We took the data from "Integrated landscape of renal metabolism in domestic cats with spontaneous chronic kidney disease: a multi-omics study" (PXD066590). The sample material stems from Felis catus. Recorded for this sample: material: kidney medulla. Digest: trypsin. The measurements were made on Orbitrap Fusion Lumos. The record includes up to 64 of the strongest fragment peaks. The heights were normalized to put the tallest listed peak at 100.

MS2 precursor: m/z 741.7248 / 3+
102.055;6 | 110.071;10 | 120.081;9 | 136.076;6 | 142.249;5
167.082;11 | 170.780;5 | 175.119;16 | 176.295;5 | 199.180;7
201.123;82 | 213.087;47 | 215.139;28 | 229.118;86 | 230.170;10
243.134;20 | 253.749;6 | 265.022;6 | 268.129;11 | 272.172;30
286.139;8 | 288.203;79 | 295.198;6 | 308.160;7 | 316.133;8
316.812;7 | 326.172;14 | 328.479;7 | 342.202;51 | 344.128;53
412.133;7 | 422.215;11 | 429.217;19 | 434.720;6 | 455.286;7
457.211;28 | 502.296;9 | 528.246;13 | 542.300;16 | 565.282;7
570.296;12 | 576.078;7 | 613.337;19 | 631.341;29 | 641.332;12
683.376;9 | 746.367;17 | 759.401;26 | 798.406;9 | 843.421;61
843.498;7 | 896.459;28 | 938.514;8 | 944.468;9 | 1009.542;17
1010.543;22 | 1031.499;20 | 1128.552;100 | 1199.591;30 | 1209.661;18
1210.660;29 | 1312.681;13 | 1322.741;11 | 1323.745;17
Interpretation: DLLLPDMLLAPSTPDEVDLR (99%)
Mass error: +1.0 ppm
Intensity explained: 63%
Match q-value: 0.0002
Protein match: Inter-alpha-trypsin inhibitor heavy chain 4 (ITIH4, A0ABI7XZM6)
Protein positions: 726-745
Species: Felis catus
Measured neutral mass: 2222.153 Da
Order taken from the database: D1-L2, P5-M7, V17-D18
Assigned peaks: {"Imm-E": 102.06, "y1": 175.12, "a2": 201.12, "PD internal": 213.09, "b2": 229.12, "PST-H2O internal": 268.13, "PST internal": 286.14, "y2": 288.20, "LPD internal": 326.17, "b3": 342.20, "PDM internal": 344.13, "y7++": 422.22, "b4": 455.29, "LPDM internal": 457.21, "y4": 502.30, "PDMLL internal": 570.30, "y5": 631.34, "PDMLLA internal": 641.33, "y6": 746.37, "b7": 798.41, "y7": 843.42, "y8": 944.47, "y9": 1031.50, "y10": 1128.55, "y11": 1199.59, "y12": 1312.68}